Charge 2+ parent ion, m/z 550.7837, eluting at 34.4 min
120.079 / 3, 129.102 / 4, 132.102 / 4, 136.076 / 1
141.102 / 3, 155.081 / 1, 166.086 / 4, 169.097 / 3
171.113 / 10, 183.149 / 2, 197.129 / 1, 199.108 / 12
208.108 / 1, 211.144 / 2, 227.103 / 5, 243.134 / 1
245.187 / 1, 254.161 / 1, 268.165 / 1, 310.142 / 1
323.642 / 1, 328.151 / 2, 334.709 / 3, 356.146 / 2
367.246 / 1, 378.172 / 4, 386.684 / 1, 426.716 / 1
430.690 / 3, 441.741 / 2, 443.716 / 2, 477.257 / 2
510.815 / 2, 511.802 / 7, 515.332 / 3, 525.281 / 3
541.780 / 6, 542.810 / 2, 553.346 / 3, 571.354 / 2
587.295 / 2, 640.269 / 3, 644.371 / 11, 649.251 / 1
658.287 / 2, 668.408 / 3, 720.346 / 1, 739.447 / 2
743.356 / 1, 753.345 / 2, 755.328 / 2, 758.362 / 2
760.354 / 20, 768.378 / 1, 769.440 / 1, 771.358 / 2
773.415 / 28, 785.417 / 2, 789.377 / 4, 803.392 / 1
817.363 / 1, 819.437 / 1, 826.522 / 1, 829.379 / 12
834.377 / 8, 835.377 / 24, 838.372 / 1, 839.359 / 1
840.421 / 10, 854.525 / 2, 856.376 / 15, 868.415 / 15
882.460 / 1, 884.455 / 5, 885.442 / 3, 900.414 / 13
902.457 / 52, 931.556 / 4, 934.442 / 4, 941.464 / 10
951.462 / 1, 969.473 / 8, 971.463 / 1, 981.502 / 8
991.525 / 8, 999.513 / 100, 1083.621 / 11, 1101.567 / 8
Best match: TPEEERNLL
Conf.: 99%
Modified residues: none | Elemental formula: C46H77N13O18 | Theoretical neutral mass: 1099.5510 Da | Share of listed intensity explained: 55% | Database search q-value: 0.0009 | Protein: Misshapen-like kinase 1 (MINK1, Q8N4C8) | Organism: Homo sapiens | Observed mass: 1099.553 Da | Order not fixed by the main ion series: R6-N7
Marked peaks: 999.513 -> y8, 902.457 -> y7, 773.415 -> y6, 856.376 -> b7, 199.108 -> b2, 644.371 -> y5, 171.113 -> a2, 941.464 -> a8, 969.473 -> b8, 981.502 -> y8-H2O, 541.780 -> precursor-H2O^2, 227.103 -> PE internal, 884.455 -> y7-H2O, 132.102 -> y1, 515.332 -> y4, 885.442 -> y7-NH3, 356.146 -> PEE internal, 328.151 -> b3, 755.328 -> PEEERN internal, 838.372 -> b7-H2O, 310.142 -> b3-H2O, 245.187 -> y2, 839.359 -> b7-NH3, 951.462 -> b8-H2O

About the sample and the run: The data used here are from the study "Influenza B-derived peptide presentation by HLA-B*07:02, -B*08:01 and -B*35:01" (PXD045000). Sample organism: Homo sapiens. The study identifies influenza B virus peptides presented by HLA-B*07:02, -B*08:01 and -B*35:01, using C1R B-lymphoblastoid cells transfected with each allele, infected with influenza B or left uninfected, and profiling HLA class I immunopeptidomes. This deposit holds the uninfected C1R.B*07:02 and C1R.B*35:01 samples, each split into 9 peptide fraction pools. The sample: strain: C1R.B*07:02; material: B-lymphoblastoid cells; genotype: transfected with HLA-B*07:02; treatment: uninfected; extract: HLA class I peptides immunopurified with W6/32 antibody; fraction: pool 4. Was there a digestion step? No, the peptides were measured without protease treatment. Data were collected on Q Exactive.